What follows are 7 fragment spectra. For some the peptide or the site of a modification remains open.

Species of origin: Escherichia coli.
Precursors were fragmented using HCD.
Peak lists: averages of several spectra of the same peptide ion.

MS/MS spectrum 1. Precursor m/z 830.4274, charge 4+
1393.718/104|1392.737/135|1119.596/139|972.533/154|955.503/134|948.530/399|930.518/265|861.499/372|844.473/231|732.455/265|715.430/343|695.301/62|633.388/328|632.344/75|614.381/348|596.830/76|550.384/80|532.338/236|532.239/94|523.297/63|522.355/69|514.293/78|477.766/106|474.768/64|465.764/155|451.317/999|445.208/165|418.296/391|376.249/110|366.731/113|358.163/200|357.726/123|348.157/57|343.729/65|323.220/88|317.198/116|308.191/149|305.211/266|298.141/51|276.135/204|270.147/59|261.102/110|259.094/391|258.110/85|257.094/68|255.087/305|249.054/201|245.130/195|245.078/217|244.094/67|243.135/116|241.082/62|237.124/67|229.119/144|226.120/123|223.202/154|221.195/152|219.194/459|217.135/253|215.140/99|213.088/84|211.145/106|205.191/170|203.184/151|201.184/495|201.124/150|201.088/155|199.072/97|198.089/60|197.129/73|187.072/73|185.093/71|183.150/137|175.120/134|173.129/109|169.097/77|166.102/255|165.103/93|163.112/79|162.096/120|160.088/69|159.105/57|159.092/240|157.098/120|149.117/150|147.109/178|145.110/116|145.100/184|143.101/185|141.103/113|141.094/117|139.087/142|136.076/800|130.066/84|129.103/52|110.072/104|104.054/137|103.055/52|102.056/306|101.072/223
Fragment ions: 451.317 -> y1; 614.381 -> y2; 715.430 -> y3; 844.473 -> y4; 972.533 -> y5; 1119.596 -> y6; 418.296 -> b1; 532.338 -> b2; 633.388 -> b3; 732.455 -> b4; 861.499 -> b5; 948.530 -> b6; 1392.737 -> b10; 955.503 -> y5-NH3; 477.766 -> y5-H2O^2; 930.518 -> b6-H2O; 348.157 -> int(FAE); 358.163 -> int(LDE); 445.208 -> int(PFAE); 695.301 -> int(PFAEYS); 101.072 -> imm(Q); 102.056 -> imm(E); 136.076 -> imm(Y); 305.211 -> tag ion; 1393.718 -> b10 isotope
Matches:
* (itraq8)-INTVESPFAEYSSLDELFQETYK(itraq8), 99%
Intensity explained: 42%

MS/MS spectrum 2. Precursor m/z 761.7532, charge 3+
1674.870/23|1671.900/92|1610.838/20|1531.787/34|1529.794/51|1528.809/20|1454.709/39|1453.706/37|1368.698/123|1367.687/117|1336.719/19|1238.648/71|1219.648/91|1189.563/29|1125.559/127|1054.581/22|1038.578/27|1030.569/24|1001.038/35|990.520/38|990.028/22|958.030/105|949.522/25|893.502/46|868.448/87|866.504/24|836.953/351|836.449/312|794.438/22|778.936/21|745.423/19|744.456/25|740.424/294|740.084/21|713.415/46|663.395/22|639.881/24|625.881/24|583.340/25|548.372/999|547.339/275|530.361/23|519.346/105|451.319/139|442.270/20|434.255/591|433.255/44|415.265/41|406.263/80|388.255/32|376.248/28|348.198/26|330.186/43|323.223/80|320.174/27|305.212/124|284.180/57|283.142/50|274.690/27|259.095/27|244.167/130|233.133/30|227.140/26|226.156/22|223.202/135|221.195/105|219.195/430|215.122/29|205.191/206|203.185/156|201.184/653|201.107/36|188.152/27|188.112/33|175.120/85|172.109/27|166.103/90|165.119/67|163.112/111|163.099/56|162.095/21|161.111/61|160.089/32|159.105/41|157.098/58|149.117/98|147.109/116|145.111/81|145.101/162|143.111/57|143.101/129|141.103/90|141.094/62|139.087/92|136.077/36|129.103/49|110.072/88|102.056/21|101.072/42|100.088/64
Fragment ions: 451.319 -> y1; 548.372 -> y2; 274.690 -> y2^2; 663.395 -> y3; 794.438 -> y4; 1054.581 -> y6; 1336.719 -> y9; 434.255 -> b1; 547.339 -> b2; 745.423 -> b10^2; 868.448 -> b12^2; 530.361 -> y2-H2O; 1671.900 -> b12-CH4SO; 406.263 -> a1; 519.346 -> a2; 740.424 -> precursor-CH4SO^3; 283.142 -> int(PGQ); 101.072 -> imm(Q); 102.056 -> imm(E); 305.212 -> tag ion
Matches:
* (itraq8)-EIPM(ox)RPGQLFMDPK(itraq8), 99%
Intensity explained: 33%

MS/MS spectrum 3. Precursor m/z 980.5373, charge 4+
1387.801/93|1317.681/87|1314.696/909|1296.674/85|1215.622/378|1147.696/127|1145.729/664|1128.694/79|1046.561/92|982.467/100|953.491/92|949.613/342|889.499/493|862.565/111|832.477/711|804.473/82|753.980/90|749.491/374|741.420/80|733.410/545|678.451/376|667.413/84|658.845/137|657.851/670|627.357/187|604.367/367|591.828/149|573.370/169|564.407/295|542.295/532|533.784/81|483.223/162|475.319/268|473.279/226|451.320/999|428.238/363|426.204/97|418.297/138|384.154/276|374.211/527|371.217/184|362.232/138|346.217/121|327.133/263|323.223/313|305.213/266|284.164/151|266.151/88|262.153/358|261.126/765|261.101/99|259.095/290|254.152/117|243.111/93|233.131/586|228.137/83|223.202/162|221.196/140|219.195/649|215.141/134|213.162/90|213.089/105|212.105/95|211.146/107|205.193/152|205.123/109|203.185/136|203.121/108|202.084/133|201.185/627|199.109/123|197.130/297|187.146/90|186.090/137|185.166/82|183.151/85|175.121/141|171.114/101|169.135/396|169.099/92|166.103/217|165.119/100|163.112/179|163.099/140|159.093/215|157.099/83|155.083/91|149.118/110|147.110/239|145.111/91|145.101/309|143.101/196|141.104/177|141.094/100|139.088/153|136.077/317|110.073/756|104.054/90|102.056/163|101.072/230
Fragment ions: 451.320 -> y1; 564.407 -> y2; 678.451 -> y3; 749.491 -> y4; 862.565 -> y5; 949.613 -> y6; 1145.729 -> y8; 573.370 -> y8^2; 362.232 -> b1; 475.319 -> b2; 604.367 -> b3; 733.410 -> b4; 832.477 -> b5; 889.499 -> b6; 1215.622 -> b9; 1314.696 -> b10; 1128.694 -> y8-NH3; 1296.674 -> b10-H2O; 804.473 -> a5; 186.090 -> int(AGG); 243.111 -> int(GGQ); 254.152 -> int(VGP); 266.151 -> int(PVS-H2O); 284.164 -> int(PVS); 327.133 -> int(PN(deam)N); 374.211 -> int(PYI); 384.154 -> int(GPN(deam)N); 426.204 -> int(PN(deam)NV); 473.279 -> int(VPYI); 101.072 -> imm(Q); 102.056 -> imm(E); 136.077 -> imm(Y); 305.213 -> tag ion
Matches:
* (itraq8)-GIEEVGPN(deam)NVPYIVATITSNSAGGQPVSLANLK(itraq8), 50%
* (itraq8)-GIEEVGPNN(deam)VPYIVATITSNSAGGQPVSLANLK(itraq8), 50%
These differ only in where the modification sits.

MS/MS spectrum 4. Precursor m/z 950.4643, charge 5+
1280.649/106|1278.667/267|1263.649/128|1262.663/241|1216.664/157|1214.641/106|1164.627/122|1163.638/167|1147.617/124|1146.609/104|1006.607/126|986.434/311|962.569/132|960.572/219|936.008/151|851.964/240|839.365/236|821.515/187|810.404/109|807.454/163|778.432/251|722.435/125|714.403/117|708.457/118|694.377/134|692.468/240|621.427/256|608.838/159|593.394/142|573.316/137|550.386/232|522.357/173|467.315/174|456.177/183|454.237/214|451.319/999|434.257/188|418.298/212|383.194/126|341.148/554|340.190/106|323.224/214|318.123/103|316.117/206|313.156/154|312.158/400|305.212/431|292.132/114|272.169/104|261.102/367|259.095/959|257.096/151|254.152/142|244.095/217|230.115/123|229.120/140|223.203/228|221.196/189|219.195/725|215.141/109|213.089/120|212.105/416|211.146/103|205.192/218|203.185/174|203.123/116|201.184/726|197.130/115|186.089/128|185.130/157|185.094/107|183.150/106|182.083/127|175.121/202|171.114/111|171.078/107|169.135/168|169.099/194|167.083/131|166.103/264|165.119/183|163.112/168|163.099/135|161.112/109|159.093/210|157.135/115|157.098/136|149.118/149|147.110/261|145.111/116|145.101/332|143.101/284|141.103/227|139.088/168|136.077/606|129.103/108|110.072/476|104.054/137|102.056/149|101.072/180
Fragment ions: 451.319 -> y1; 1146.609 -> y7; 839.365 -> b4; 986.434 -> b5; 101.072 -> imm(Q); 102.056 -> imm(E); 104.054 -> imm(M); 110.072 -> imm(H); 136.077 -> imm(Y); 305.212 -> tag ion; 1147.617 -> y7 isotope
Matches:
* (itraq8)-C(cam)MDQFPVDVYQGGAGTSVNMN(deam)TNEVLAN(deam)IGLELMGHQK(itraq8), 10%
* (itraq8)-C(cam)MDQFPVDVYQGGAGTSVNMNTN(deam)EVLAN(deam)IGLELMGHQK(itraq8), 10%
* (itraq8)-C(cam)MDQFPVDVYQGGAGTSVN(deam)MNTNEVLAN(deam)IGLELMGHQK(itraq8), 10%
* (itraq8)-C(cam)MDQFPVDVYQGGAGTSVN(deam)MN(deam)TNEVLANIGLELMGHQK(itraq8), 10%
* anything else, 60%
These differ only in where the modification sits.

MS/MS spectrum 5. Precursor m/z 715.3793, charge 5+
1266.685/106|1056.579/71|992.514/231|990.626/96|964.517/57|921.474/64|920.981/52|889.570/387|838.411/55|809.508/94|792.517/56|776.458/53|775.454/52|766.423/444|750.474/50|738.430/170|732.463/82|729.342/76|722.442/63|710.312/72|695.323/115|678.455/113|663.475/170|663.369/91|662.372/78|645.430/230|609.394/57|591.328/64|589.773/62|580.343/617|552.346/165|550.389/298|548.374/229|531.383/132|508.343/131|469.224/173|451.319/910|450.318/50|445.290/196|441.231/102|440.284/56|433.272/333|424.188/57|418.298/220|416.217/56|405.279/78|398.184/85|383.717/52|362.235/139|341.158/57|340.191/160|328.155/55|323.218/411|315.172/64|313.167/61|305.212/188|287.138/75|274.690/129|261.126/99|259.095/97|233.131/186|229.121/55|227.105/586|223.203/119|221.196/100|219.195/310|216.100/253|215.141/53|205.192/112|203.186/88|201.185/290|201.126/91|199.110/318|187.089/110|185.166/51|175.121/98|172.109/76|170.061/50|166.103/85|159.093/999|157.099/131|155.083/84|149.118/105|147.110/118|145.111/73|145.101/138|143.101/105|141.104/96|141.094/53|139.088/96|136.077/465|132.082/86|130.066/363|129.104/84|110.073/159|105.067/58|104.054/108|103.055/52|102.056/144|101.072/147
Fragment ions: 451.319 -> y1; 550.389 -> y2; 663.475 -> y3; 792.517 -> y4; 889.570 -> y5; 445.290 -> y5^2; 990.626 -> y6; 362.235 -> b1; 433.272 -> b2; 580.343 -> b3; 766.423 -> b4; 992.514 -> b6; 405.279 -> a2; 552.346 -> a3; 738.430 -> a4; 964.517 -> a6; 287.138 -> int(TNA); 315.172 -> int(VSQ); 328.155 -> int(TPE); 340.191 -> int(PEL); 341.158 -> int(PGW); 398.184 -> int(PGWG); 416.217 -> int(SQVT); 424.188 -> int(PYY); 441.231 -> int(TPEL); 469.224 -> int(PGWGA); 710.312 -> int(PYYTNA); 101.072 -> imm(Q); 102.056 -> imm(E); 136.077 -> imm(Y); 159.093 -> imm(W); 305.212 -> tag ion
Matches:
* (itraq8)-GAFWPEPGWGAPYYTNAVSQVTPELVK(itraq8), 90%
Intensity explained: 47%

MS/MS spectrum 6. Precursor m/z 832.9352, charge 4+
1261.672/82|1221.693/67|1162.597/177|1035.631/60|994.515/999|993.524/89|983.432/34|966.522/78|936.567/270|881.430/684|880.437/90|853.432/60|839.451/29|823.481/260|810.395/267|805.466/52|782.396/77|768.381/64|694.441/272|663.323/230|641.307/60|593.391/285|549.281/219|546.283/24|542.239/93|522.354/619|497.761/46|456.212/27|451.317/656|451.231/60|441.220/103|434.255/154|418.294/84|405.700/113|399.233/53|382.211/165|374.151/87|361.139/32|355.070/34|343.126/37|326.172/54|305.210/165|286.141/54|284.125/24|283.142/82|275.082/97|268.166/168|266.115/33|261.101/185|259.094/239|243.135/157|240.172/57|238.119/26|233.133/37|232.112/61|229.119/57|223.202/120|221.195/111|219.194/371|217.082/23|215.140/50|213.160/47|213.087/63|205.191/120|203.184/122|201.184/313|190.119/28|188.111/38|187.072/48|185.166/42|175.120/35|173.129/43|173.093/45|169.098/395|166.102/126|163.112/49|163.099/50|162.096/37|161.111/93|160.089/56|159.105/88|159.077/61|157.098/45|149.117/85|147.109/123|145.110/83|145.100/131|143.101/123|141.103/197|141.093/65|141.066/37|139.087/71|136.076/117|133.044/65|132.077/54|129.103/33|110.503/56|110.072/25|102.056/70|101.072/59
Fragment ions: 451.317 -> y1; 522.354 -> y2; 593.391 -> y3; 694.441 -> y4; 823.481 -> y5; 936.567 -> y6; 1035.631 -> y7; 1221.693 -> y9; 434.255 -> b1; 549.281 -> b2; 663.323 -> b3; 810.395 -> b4; 881.430 -> b5; 994.515 -> b6; 1162.597 -> b8; 1261.672 -> b9; 805.466 -> y5-H2O; 839.451 -> y14-NH3^2; 782.396 -> a4; 853.432 -> a5; 966.522 -> a6; 129.103 -> int(VG-CO); 141.066 -> int(GT-H2O); 141.103 -> int(PA-CO); 145.100 -> int(TA-CO); 157.098 -> int(VG); 159.077 -> int(GT); 169.098 -> int(PA); 173.093 -> int(TA); 185.166 -> int(VL-CO); 187.072 -> int(N(deam)A); 213.160 -> int(VL); 215.140 -> int(LE-CO); 217.082 -> int(TD); 229.119 -> int(IN(deam)); 243.135 -> int(LE); 268.166 -> int(PAV); 275.082 -> int(NC(cam)); 286.141 -> int(N(deam)AV); 361.139 -> int(GTDS); 374.151 -> int(VNC(cam)); 382.211 -> int(PAVN); 542.239 -> int(PAVNC(cam)); 641.307 -> int(PAVNC(cam)V); 102.056 -> imm(E); 133.044 -> imm(C(cam)); 305.210 -> tag ion
Matches:
* (itraq8)-EN(deam)NFALPAVNC(cam)VGTDSIN(deam)AVLETAAK(itraq8), 90%
* (itraq8)-ENN(deam)FALPAVNC(cam)VGTDSIN(deam)AVLETAAK(itraq8), 5%
These differ only in where the modification sits.
Intensity explained: 65%

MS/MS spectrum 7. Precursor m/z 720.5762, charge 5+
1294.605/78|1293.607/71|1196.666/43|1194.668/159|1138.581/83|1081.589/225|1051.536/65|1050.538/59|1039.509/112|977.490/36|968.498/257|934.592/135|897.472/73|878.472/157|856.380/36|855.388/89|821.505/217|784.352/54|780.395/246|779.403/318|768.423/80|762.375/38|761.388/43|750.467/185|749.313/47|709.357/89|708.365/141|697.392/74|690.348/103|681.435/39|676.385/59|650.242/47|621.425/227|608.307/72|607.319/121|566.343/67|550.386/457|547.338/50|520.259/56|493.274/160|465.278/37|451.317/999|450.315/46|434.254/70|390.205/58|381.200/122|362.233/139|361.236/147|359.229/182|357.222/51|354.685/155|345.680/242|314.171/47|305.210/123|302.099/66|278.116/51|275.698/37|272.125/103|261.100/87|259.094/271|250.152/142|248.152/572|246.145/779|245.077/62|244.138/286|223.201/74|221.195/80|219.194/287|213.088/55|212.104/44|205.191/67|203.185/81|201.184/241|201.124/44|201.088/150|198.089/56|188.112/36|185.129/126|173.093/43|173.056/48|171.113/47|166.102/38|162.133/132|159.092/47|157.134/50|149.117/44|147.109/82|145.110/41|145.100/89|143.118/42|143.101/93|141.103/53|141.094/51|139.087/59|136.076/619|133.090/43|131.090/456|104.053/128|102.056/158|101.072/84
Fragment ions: 451.317 -> y1; 550.386 -> y2; 275.698 -> y2^2; 621.425 -> y3; 750.467 -> y4; 821.505 -> y5; 934.592 -> y6; 362.233 -> b1; 493.274 -> b2; 607.319 -> b3; 708.365 -> b4; 779.403 -> b5; 878.472 -> b6; 1293.607 -> b11; 690.348 -> b4-H2O; 761.388 -> b5-H2O; 762.375 -> b5-NH3; 465.278 -> a2; 272.125 -> int(VGD); 278.116 -> int(GGY); 302.099 -> int(GDE); 314.171 -> int(EAL); 102.056 -> imm(E); 104.053 -> imm(M); 136.076 -> imm(Y); 305.210 -> tag ion; 709.357 -> b4 isotope; 780.395 -> b5 isotope; 1294.605 -> b11 isotope
Matches:
* (itraq8)-GMNTAVGDEGGYAPNLGSN(deam)AEALAVIAEAVK(itraq8), 45%
* (itraq8)-GMNTAVGDEGGYAPN(deam)LGSNAEALAVIAEAVK(itraq8), 45%
These differ only in where the modification sits.